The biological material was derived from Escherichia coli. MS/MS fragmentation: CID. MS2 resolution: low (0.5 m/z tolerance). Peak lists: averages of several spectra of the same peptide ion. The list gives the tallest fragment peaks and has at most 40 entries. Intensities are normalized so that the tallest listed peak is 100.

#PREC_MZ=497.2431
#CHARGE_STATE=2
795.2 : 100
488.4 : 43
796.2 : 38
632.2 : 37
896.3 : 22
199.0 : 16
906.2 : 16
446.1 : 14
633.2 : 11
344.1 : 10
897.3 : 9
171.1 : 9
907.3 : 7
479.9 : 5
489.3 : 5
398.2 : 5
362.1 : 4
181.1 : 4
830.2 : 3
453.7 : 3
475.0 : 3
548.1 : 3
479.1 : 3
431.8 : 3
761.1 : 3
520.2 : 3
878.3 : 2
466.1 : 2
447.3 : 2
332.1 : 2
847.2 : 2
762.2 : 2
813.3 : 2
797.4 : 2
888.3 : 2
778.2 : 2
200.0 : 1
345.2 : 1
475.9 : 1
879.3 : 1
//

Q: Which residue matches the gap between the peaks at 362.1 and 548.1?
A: Measured gap 186.0 versus residue mass 186.1: a match to tryptophan (W).

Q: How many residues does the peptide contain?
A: Residue count: 8.

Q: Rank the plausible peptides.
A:
- PTYWNNAK 99%

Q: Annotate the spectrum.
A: 332.1: y3, 446.1: y4, 632.2: y5, 795.2: y6, 398.2: y6(2+), 896.3: y7, 199.0: b2, 362.1: b3, 548.1: b4, 878.3: y7-18, 181.1: b2-18, 344.1: b3-18, 830.2: b7-17, 171.1: a2, 520.2: a4, 488.4: p-18(2+), 447.3: y4 iso1, 633.2: y5 iso1, 796.2: y6 iso1, 897.3: y7 iso1

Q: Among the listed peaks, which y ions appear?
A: y3, y4, y5, y6 and y7.

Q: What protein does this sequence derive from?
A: Periplasmic oligopeptide-binding protein OppA (oppA, P23843), residues 234 to 241.

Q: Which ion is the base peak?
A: The m/z 795.2 peak is y6, meaning the last 6 residues (YWNNAK), charge 1+.